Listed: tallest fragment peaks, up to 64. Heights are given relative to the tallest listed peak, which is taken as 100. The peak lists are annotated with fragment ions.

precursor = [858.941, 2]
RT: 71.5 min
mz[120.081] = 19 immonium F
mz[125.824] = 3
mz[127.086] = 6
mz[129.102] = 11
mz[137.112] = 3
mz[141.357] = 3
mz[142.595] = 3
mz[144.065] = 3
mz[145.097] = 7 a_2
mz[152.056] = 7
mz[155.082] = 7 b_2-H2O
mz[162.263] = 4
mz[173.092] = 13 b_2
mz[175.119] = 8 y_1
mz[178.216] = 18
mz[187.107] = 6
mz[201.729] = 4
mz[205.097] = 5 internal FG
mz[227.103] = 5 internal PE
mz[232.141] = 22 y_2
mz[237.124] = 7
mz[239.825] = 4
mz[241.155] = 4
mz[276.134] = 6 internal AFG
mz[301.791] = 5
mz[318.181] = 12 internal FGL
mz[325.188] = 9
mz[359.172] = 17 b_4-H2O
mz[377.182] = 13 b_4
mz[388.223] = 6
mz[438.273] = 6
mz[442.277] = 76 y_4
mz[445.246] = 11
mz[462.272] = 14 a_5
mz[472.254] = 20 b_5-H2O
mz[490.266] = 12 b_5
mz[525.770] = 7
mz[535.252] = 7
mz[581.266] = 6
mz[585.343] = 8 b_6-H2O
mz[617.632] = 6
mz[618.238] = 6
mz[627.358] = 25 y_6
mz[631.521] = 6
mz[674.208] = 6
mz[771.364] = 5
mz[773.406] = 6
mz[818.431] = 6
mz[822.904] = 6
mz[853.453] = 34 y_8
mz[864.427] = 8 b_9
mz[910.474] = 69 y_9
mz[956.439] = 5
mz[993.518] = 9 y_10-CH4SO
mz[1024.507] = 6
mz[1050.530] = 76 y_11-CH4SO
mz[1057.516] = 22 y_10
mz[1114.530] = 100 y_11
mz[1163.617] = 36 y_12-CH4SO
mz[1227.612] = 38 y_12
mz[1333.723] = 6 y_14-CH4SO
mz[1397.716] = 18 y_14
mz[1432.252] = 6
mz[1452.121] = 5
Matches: {"TAFGLLGM(+15.99)GPEGQPLGR": "99%"}
Formula: C75H121N21O23S
Intensity explained: 77%
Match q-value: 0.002
Residues the ladder does not order: T1-A2, P10-E11, G12-Q13, P14-L15

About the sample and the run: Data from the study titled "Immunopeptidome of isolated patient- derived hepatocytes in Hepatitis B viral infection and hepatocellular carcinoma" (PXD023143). This one is from Homo sapiens. Conditions of this sample: extract: HLA-I bound peptides (immunoprecipitation). A protease was not used on the sample before the peptides were measured. Acquired on Orbitrap Fusion Lumos with HCD.